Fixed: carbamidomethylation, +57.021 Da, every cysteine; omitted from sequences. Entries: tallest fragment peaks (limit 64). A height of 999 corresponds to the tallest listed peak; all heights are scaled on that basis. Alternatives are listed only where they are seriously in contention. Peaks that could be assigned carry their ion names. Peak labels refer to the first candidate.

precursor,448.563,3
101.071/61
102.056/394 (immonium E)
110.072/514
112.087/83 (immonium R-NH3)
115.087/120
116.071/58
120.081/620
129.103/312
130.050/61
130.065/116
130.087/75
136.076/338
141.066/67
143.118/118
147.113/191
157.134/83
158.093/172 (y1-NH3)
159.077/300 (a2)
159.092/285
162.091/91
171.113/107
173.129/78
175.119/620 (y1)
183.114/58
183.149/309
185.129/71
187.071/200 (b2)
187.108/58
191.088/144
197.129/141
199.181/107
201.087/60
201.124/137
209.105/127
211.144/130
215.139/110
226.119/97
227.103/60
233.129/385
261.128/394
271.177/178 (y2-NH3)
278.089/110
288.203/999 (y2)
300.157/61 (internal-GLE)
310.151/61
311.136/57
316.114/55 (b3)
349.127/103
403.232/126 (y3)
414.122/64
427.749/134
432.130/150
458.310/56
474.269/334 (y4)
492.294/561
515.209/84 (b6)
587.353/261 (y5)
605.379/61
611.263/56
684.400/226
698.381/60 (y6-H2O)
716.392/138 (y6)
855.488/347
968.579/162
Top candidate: DAEAAGLEIADLR - firm, 99%
Protein: Methyltransferase type 11 domain-containing protein (SRIMR7_18250, A0ABY3Z2W7)
Species: Streptomyces rimosus
Order not fixed by the main ion series: D1-A2, A4-G6

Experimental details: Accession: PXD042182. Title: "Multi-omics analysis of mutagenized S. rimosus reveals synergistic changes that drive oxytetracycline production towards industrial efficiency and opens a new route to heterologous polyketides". The sample material stems from Streptomyces rimosus subsp. rimosus. Sample details: material: cells. Proteins were cut into peptides with trypsin. Source instrument: Q Exactive HF. Peaks come from MaxQuant's processed lists, in which most multiply charged fragments are given as 1+.